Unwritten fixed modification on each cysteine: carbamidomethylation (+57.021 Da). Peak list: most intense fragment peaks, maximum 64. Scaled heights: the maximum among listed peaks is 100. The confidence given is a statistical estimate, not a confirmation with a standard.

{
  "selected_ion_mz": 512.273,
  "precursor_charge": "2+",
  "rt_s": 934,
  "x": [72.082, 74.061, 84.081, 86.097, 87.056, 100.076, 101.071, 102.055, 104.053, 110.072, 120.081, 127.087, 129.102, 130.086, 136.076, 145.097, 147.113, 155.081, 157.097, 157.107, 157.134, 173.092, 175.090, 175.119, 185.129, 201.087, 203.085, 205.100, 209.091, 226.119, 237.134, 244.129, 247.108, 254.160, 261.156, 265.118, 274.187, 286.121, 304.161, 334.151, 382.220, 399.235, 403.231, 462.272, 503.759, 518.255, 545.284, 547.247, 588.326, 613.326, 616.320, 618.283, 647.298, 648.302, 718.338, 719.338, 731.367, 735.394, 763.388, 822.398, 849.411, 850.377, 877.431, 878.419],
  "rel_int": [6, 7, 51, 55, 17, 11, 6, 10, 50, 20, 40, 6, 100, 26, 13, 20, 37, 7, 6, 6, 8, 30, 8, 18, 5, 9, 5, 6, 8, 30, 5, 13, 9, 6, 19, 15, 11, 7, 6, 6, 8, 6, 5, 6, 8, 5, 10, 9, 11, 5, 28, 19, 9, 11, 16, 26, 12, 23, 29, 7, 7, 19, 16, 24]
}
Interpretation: RPQYAFNK 99%
Elemental formula: C47H70N14O12
Calculated monoisotopic mass: 1022.5298 Da
Share of listed intensity explained: 45%
From protein: HTH HARE-type domain-containing protein (MXAN_4155, Q1D4U3)
Protein's organism: Myxococcus xanthus
Measured neutral mass: 1022.531 Da
Residues the ladder does not order: R1-P2
Assignments:
147.113  y1+ +K
261.156  y2+ +N
254.160  b2+ +RP
382.220  b3+ +Q
545.284  b4+ +Y
616.320  b5+ +A
763.388  b6+ +F
877.431  b7+ +N
129.102  y1-H2O+
130.086  y1-NH3+
244.129  y2-NH3+
237.134  b2-NH3+
588.326  a5+
735.394  a6+
503.759  precursor-NH3++
84.081  Imm-K-NH3
87.056  Imm-N
101.071  Imm-Q
120.081  Imm-F
136.076  Imm-Y
Probably mixed in: ATMAEDEVR/2 at m/z 511.23, with b2+ 173.092, y1+ 175.119, y2+ 274.187, y3+ 403.231, y4+ 518.255, y5+ 647.298, y6+ 718.338

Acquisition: Origin (species): Myxococcus xanthus DK 1622. Cells lysed in 2% SLS at 95 °C, reduced (TCEP), alkylated (iodoacetamide), acetone precipitated, trypsin digested, C18 desalted; nanoLC C18 120 min gradient on Q Exactive Plus, data-dependent MS/MS, label-free quantification (iBAQ). Recorded for this sample: strain: DK1622 derivative. Protease used: trypsin.